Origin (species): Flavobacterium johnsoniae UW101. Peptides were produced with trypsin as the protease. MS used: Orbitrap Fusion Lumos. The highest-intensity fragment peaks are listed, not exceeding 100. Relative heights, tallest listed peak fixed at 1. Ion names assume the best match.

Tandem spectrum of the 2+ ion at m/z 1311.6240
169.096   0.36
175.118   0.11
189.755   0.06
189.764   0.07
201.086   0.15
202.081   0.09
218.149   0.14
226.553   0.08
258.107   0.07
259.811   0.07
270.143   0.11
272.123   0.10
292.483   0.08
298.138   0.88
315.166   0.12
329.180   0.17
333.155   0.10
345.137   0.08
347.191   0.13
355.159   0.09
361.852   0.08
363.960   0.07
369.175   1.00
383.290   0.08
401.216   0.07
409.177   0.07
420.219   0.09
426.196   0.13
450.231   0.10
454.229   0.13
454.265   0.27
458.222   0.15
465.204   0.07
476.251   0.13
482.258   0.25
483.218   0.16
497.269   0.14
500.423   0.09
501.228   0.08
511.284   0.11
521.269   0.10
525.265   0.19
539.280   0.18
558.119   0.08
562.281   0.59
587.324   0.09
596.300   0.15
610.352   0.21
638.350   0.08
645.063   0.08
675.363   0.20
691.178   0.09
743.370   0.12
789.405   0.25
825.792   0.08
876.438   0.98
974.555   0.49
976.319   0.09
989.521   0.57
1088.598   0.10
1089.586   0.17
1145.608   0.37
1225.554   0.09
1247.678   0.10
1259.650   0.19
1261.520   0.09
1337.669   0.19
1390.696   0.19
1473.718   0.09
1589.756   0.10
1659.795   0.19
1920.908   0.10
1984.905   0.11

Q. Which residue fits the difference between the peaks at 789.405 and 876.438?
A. Gap: 87.033 | Match: serine (S) | Residue mass: 87.032

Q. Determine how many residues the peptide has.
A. 26 residues in total.

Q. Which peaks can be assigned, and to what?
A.
218.149,y2+ +AK
347.191,y3+ +E
562.281,y5+ +SQ
675.363,y6+ +L
789.405,y7+ +N
876.438,y8+ +S
989.521,y9+ +I
1088.598,y10+ +V
1145.608,y11+ +G
1259.650,y12+ +N
1390.696,y13+ +M
1984.905,y19+
454.229,b5+
525.265,b6+ +A
638.350,b7+ +L
329.180,y3-H2O+
458.222,y4-NH3+
1659.795,y16-CH4SO+
1920.908,y19-CH4SO+
497.269,a6+
610.352,a7+
272.123,internal-AEA
298.138,internal-PAE
315.166,internal-ISN
333.155,internal-GGFA
345.137,internal-SQE
369.175,internal-PAEA
482.258,internal-PAEAL
539.280,internal-PAEALG

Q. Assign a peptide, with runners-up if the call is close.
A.
1. GVPAEALGGFADM[Oxidation]MNGVISNLSQEAK 95%

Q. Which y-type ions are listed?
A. y2, y3, y5, y6, y7, y8, y9, y10, y11, y12, y13 and y19.